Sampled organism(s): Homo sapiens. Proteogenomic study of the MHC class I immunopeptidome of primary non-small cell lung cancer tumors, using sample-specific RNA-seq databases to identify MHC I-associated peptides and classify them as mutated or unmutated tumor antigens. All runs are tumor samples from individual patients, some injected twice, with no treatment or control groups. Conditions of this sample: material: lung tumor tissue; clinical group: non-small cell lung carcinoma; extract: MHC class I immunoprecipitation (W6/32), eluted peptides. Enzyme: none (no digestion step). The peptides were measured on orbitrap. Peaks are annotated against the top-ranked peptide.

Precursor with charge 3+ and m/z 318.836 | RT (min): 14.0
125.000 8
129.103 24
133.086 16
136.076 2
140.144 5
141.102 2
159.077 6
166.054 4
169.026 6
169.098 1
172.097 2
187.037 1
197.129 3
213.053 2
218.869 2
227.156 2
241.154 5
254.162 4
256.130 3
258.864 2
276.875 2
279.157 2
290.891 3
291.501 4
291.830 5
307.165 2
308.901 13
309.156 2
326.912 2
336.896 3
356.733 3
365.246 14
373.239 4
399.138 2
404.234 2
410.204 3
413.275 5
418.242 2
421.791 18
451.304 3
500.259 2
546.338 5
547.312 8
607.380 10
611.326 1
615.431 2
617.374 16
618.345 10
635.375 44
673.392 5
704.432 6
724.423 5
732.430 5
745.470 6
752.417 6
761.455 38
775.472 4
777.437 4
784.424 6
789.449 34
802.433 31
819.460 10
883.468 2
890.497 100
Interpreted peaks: y1 +M(+15.99) = 166.054, b2 +AP = 169.098, b4(2+) +RR = 241.154, b6 +PG = 635.375, b7 +P = 732.430, b8 +G = 789.449, y2-64 = 159.077, y3-64 = 256.130, y5-64 = 410.204, y8-64 = 819.460, b6-17 = 618.345, a2 = 141.102, a6 = 607.380, a7 = 704.432, a8 = 761.455, int PGPG = 309.156
Sequence: APRRPGPGM(+15.99) (confidence 99%)
Chemical formula: C39H67N15O11S | Bond coverage: 5 of 8 | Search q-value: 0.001 | From protein: ER degradation-enhancing alpha-mannosidase-like protein 1 (EDEM1, Q92611) | Position in protein: 86-94 | Organism: Homo sapiens